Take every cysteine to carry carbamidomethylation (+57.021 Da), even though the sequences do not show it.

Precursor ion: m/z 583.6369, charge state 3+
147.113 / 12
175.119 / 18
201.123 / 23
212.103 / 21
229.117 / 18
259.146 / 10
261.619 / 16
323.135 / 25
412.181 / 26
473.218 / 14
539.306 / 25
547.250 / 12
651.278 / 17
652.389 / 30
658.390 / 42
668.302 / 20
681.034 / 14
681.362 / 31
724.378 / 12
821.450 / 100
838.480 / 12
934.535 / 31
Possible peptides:
  PNAEQQFLYGNNILK	99%
PTMs: none | Molecular formula: C79H121N21O24 | Error: -0.3 ppm | Bonds covered: 7 of 14 | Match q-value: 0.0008 | Species: Caenorhabditis elegans | Measured neutral mass: 1747.889 Da | Stretches of unproven order: P1-N2, A3-E4, G10-L14
Assignments:
147.11,y1
658.39,y6
821.45,y7
934.54,y8
212.10,b2
412.18,b4
668.30,b6
651.28,b6-17

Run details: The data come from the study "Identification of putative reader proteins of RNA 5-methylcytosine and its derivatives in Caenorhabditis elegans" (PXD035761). The material is from Caenorhabditis elegans. The sample: material: whole worm lysate, RNA bait pulldown; time: gravid adult; medium: NGM plates with E. coli HB101. Digestion protease: trypsin. Instrument for these spectra: Q Exactive. Fragment m/z values are singly charged equivalents where a charge could be assigned, and as recorded otherwise.